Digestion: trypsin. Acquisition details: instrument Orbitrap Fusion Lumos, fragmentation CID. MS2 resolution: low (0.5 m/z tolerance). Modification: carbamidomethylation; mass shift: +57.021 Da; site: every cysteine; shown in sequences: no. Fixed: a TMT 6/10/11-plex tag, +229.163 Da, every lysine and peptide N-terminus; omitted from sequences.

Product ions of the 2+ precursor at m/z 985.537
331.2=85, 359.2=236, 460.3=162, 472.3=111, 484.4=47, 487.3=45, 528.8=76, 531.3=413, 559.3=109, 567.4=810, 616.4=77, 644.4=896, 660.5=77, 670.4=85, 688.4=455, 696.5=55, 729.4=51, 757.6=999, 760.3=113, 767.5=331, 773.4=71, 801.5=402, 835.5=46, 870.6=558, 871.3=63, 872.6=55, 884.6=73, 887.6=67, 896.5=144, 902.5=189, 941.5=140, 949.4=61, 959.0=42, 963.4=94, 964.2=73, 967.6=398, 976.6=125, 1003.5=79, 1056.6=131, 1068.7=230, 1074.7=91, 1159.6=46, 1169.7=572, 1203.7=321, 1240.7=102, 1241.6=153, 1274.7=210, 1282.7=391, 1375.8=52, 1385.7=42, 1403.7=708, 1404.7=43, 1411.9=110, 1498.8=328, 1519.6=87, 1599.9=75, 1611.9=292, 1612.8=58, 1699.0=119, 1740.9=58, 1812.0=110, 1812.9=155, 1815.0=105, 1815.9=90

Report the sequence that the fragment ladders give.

The precursor appears at m/z 985.537 with charge 2+; its neutral mass is 1969.059 Da.

y ladder from the C-terminus, baseline water + proton = 19.018:
y ion 567.4: +548.4 = residues not identified by this step
y ion 696.5: +129.1 = E
y ion 767.5: +71.0 = A
y ion 896.5: +129.0 = E
y ion 967.6: +71.1 = A
y ion 1068.7: +101.1 = T
y ion 1169.7: +101.0 = T
y ion 1282.7: +113.0 = L/I
y ion 1411.9: +129.2 = E
y ion 1498.8: +86.9 = S
y ion 1611.9: +113.1 = L/I
End of the y ladder to MH+: 358.2 = E with the terminal +229.16

b-ion ladder, read starting at the N-terminus, from a single proton (1.007):
b1 359.2: +358.2 = E with the terminal +229.16
b2 472.3: +113.1 = L/I
b3 559.3: +87.0 = S
b4 688.4: +129.1 = E
b5 801.5: +113.1 = L/I
b6 902.5: +101.0 = T
b7 1003.5: +101.0 = T
b8 1074.7: +71.2 = A
b9 1203.7: +129.0 = E
b10 1274.7: +71.0 = A
b11 1403.7: +129.0 = E
b13 1599.9: +196.2 = possibly P + V
b14 1699.0: +99.1 = V
Difference between MH+ less water and the last b ion: 253.1 = possibly P + R

These steps get as far as ELSELTTAEAE[gap 196.2]V[gap 253.1], leaving the gaps open. L is written for L/I.

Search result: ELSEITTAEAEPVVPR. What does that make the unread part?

The gap of 196.2 is PV, calculated 196.121.
The gap of 253.1 is PR, calculated 253.154.
Total: 1969.057 Da calculated, 1969.059 Da from the precursor.

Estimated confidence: 99%
What each peak is:
* 567.4 = y5
* 1403.7 = b11
* 1169.7 = y11
* 688.4 = b4
* 531.3 = a3
* 801.5 = b5
* 967.6 = y9
* 1282.7 = y12
* 767.5 = y7
* 1498.8 = y14
* 1203.7 = b9
* 1611.9 = y15
* 359.2 = b1
* 1068.7 = y10
* 1274.7 = b10
* 902.5 = b6
* 896.5 = y8
* 1056.6 = b8-H2O
* 976.6 = prec-H2O 2+
* 1699.0 = b14
* 472.3 = b2
* 1411.9 = y13
* 559.3 = b3
* 1074.7 = b8
* 331.2 = a1
* 670.4 = b4-H2O
* 1003.5 = b7
* 660.5 = a4
* 1599.9 = b13
* 884.6 = b6-H2O
* 773.4 = a5
* 1612.8 = y15 13C
* 696.5 = y6
* 1375.8 = a11
* 484.4 = y9 2+
* 1404.7 = b11 13C
* 1385.7 = b11-H2O